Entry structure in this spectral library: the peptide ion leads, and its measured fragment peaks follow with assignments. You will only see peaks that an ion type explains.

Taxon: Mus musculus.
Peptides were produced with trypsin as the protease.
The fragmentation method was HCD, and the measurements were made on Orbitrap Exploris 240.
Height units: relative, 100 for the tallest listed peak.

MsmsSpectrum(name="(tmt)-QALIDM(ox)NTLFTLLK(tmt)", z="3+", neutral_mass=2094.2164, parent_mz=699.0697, peaks=[
    (120.079,19.7,"imm. F"),
    (187.141,11.6,"internal-TL-CO"),
    (188.100,3.0,"internal-NT-CO"),
    (197.125,2.9,"internal-TL-H2O"),
    (198.084,13.3,"internal-NT-H2O"),
    (215.135,6.0,"internal-TL"),
    (216.094,9.9,"internal-NT"),
    (221.125,4.2,"internal-FT-CO"),
    (229.115,6.9,"internal-ID"),
    (230.166,23.2,"whole tag"),
    (231.109,6.7,"internal-FT-H2O"),
    (233.161,2.9,"internal-LF-CO"),
    (249.119,5.9,"internal-FT"),
    (261.155,3.3,"internal-LF"),
    (262.081,7.6,"internal-M(ox)N"),
    (263.065,14.7,"internal-DM(ox)"),
    (328.215,2.6,"internal-TLL"),
    (330.228,3.5,"a1"),
    (344.191,7.9,"internal-TLF-H2O"),
    (358.223,12.8,"b1"),
    (362.201,2.7,"internal-TLF"),
    (376.148,4.7,"internal-IDM(ox)"),
    (376.269,73.1,"y1"),
    (377.106,5.3,"internal-DM(ox)N"),
    (401.265,2.8,"a2"),
    (429.259,38.5,"b2"),
    (478.152,3.1,"internal-DM(ox)NT"),
    (489.352,100.0,"y2"),
    (514.346,10.2,"a3"),
    (542.341,97.2,"b3"),
    (602.434,42.6,"y3"),
    (627.429,6.0,"a4"),
    (655.423,83.4,"b4"),
    (685.469,4.2,"y4-H2O"),
    (703.479,55.4,"y4"),
    (770.447,97.6,"b5"),
    (832.533,7.6,"y5-H2O"),
    (850.545,51.0,"y5"),
    (853.483,12.1,"b6-CH4SO"),
    (917.479,25.7,"b6"),
    (963.627,10.2,"y6"),
    (967.524,8.5,"b7-CH4SO"),
    (1031.519,10.1,"b7"),
    (1068.571,3.9,"b8-CH4SO"),
    (1114.558,7.9,"b8-H2O"),
    (1132.569,7.5,"b8")
])
Confidence in the match: 0.99

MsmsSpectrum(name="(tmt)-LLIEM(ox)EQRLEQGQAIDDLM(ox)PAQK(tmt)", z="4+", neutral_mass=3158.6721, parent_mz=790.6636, peaks=[
    (141.100,6.7,"internal-PA-CO"),
    (157.131,4.0,"internal-AI-CO"),
    (169.095,6.7,"internal-PA"),
    (185.126,2.5,"internal-AI"),
    (186.084,3.6,"internal-QG"),
    (230.166,23.6,"whole tag"),
    (297.151,2.2,"internal-PAQ"),
    (315.254,3.2,"a1"),
    (336.711,15.8,"y4(2+)"),
    (343.249,9.1,"b1"),
    (344.140,5.7,"internal-IDD"),
    (376.270,20.7,"y1"),
    (378.229,3.7,"y5-CH4SO(2+)"),
    (410.228,2.3,"y5(2+)"),
    (415.174,1.8,"internal-AIDD"),
    (456.331,10.4,"b2"),
    (487.300,6.8,"y2-NH3"),
    (504.326,27.9,"y2"),
    (541.419,2.0,"a3"),
    (569.413,10.2,"b3"),
    (575.362,21.2,"y3"),
    (629.845,4.0,"b8(2+)"),
    (655.385,2.6,"y4-NH3"),
    (672.414,100.0,"y4"),
    (686.385,4.4,"b9(2+)"),
    (698.453,9.2,"b4"),
    (750.905,14.6,"b10(2+)"),
    (755.448,6.9,"y5-CH4SO"),
    (814.934,9.0,"b11(2+)"),
    (819.445,3.8,"y5"),
    (843.444,7.6,"b12(2+)"),
    (898.469,1.7,"b13-H2O(2+)"),
    (898.964,2.7,"b13-NH3(2+)"),
    (907.472,24.9,"b13(2+)"),
    (910.534,2.6,"b6-CH4SO"),
    (934.479,2.8,"b14-NH3(2+)"),
    (942.990,20.5,"b14(2+)"),
    (974.531,2.1,"b6"),
    (999.532,2.1,"b15(2+)"),
    (1000.031,3.0,"b15(2+)+i"),
    (1057.046,2.4,"b16(2+)"),
    (1057.545,4.0,"b16(2+)+i"),
    (1106.050,2.9,"b17-NH3(2+)"),
    (1114.555,17.3,"b17(2+)")
])
Confidence in the match: 0.99

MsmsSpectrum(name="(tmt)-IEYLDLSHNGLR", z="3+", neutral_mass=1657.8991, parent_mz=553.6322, peaks=[
    (110.070,70.9,"imm. H"),
    (112.085,2.9,"imm. R-NH3"),
    (136.074,30.4,"imm. Y"),
    (158.090,6.9,"y1-NH3"),
    (171.110,1.9,"internal-GL"),
    (175.116,24.8,"y1"),
    (197.100,4.9,"internal-SH-CO"),
    (201.120,4.9,"internal-LS"),
    (207.084,7.2,"internal-SH-H2O"),
    (225.095,11.1,"internal-SH"),
    (229.115,3.9,"internal-LD"),
    (230.166,17.3,"whole tag"),
    (271.172,4.8,"y2-NH3"),
    (290.149,8.9,"y5-NH3(2+)"),
    (298.662,16.4,"y5(2+)"),
    (309.126,2.8,"internal-HNG"),
    (315.254,9.7,"a1"),
    (328.193,6.9,"y3-NH3"),
    (333.173,2.3,"y6-H2O(2+)"),
    (333.664,2.4,"y6-NH3(2+)"),
    (342.177,6.1,"y6(2+)"),
    (343.248,16.5,"b1"),
    (345.219,15.3,"y3"),
    (442.234,11.3,"y4-NH3"),
    (444.295,8.8,"a2"),
    (459.260,51.1,"y4"),
    (472.290,68.2,"b2"),
    (579.291,5.5,"y5-NH3"),
    (596.316,40.3,"y5"),
    (607.356,16.4,"a3"),
    (635.350,76.5,"b3"),
    (665.338,5.1,"y6-H2O"),
    (666.321,4.3,"y6-NH3"),
    (683.346,48.7,"y6"),
    (720.438,3.3,"a4"),
    (748.430,14.9,"b4"),
    (796.427,16.0,"y7"),
    (863.456,100.0,"b5"),
    (893.438,2.2,"y8-H2O"),
    (911.453,14.0,"y8"),
    (976.539,7.5,"b6"),
    (1045.563,5.4,"b7-H2O"),
    (1063.569,6.1,"b7")
])
Confidence in the match: 0.99

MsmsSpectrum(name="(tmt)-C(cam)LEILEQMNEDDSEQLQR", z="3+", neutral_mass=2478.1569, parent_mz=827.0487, peaks=[
    (112.085,1.7,"imm. R-NH3"),
    (158.090,2.0,"y1-NH3"),
    (175.116,18.4,"y1"),
    (185.053,1.8,"internal-DS-H2O"),
    (199.068,2.4,"internal-SE-H2O"),
    (203.063,1.4,"internal-DS"),
    (215.136,2.9,"internal-LE-CO"),
    (216.095,1.9,"internal-NE-CO"),
    (217.079,1.4,"internal-SE"),
    (225.120,1.4,"internal-LE-H2O"),
    (226.079,2.1,"internal-NE-H2O"),
    (230.166,6.6,"whole tag"),
    (240.094,8.7,"internal-EQ-H2O"),
    (242.146,2.8,"internal-QL"),
    (243.130,8.1,"internal-LE"),
    (244.089,4.3,"internal-NE"),
    (246.087,2.6,"internal-MN"),
    (258.105,5.1,"internal-EQ"),
    (286.147,4.8,"y2-NH3"),
    (303.173,9.2,"y2"),
    (345.135,2.0,"internal-SEQ"),
    (362.200,2.1,"a1"),
    (371.186,2.8,"internal-LEQ"),
    (390.195,10.4,"b1"),
    (399.229,2.4,"y3-NH3"),
    (416.255,8.6,"y3"),
    (475.284,2.6,"a2"),
    (503.277,13.6,"b2"),
    (527.286,3.5,"y4-NH3"),
    (544.311,11.6,"y4"),
    (604.324,9.1,"a3"),
    (632.318,100.0,"b3"),
    (655.345,1.6,"y5-H2O"),
    (673.351,5.5,"y5"),
    (717.405,10.6,"a4"),
    (727.389,2.4,"b4-H2O"),
    (742.372,1.5,"y6-H2O"),
    (743.357,1.5,"y6-NH3"),
    (745.399,89.7,"b4"),
    (760.382,26.5,"y6"),
    (830.487,4.3,"a5"),
    (840.472,1.6,"b5-H2O"),
    (857.397,1.9,"y7-H2O"),
    (858.383,1.6,"y7-NH3"),
    (858.482,39.1,"b5"),
    (875.406,18.7,"y7"),
    (959.527,3.2,"a6"),
    (972.417,1.8,"y8-H2O"),
    (973.409,2.0,"y8-NH3"),
    (987.522,23.5,"b6"),
    (990.431,18.6,"y8"),
    (1087.586,1.9,"a7"),
    (1101.462,5.2,"y9-H2O"),
    (1115.578,9.5,"b7"),
    (1119.472,11.4,"y9"),
    (1215.500,1.8,"y10-H2O"),
    (1216.488,5.6,"y10-NH3"),
    (1233.513,15.1,"y10"),
    (1347.531,2.9,"y11-NH3"),
    (1364.551,7.5,"y11"),
    (1475.591,1.8,"y12-NH3")
])
Confidence in the match: 0.99

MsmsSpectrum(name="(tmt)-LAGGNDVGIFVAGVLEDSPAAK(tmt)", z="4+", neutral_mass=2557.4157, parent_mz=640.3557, peaks=[
    (120.079,48.4,"imm. F"),
    (141.100,9.0,"internal-PA-CO"),
    (143.116,8.2,"internal-GI-CO"),
    (157.095,3.4,"internal-VG"),
    (169.095,8.9,"internal-PA"),
    (171.110,3.7,"internal-GI"),
    (215.135,4.3,"internal-LE-CO"),
    (219.146,10.0,"internal-FV-CO"),
    (228.131,19.1,"internal-VAG"),
    (230.073,2.8,"internal-ND"),
    (230.166,14.2,"whole tag"),
    (243.130,7.6,"internal-LE"),
    (247.140,9.7,"internal-FV"),
    (261.156,3.1,"internal-IF"),
    (308.200,17.6,"y4(2+)"),
    (315.254,3.1,"a1"),
    (318.176,8.1,"internal-GIF"),
    (327.198,2.9,"internal-VAGV"),
    (341.213,5.3,"internal-AGVL"),
    (343.248,10.5,"b1"),
    (358.154,9.4,"internal-LED"),
    (375.196,4.6,"internal-FVAG"),
    (376.270,29.2,"y1"),
    (400.220,2.2,"y6-H2O(2+)"),
    (414.285,12.9,"b2"),
    (445.186,2.6,"internal-LEDS"),
    (447.306,46.2,"y2"),
    (471.306,5.2,"b3"),
    (518.342,32.1,"y3"),
    (528.326,11.0,"b4"),
    (615.393,70.0,"y4"),
    (642.366,13.1,"b5"),
    (702.421,25.1,"y5"),
    (757.391,96.4,"b6"),
    (799.436,3.3,"y6-H2O"),
    (817.448,19.0,"y6"),
    (856.455,14.8,"b7"),
    (896.451,3.5,"b8-NH3"),
    (913.478,100.0,"b8"),
    (928.481,6.8,"y7-H2O"),
    (946.488,14.9,"y7"),
    (998.567,5.3,"a9"),
    (1026.561,31.7,"b9"),
    (1041.562,2.6,"y8-H2O"),
    (1059.567,11.0,"y8"),
    (1173.628,6.7,"b10"),
    (1215.660,3.8,"y10")
])
Confidence in the match: 0.99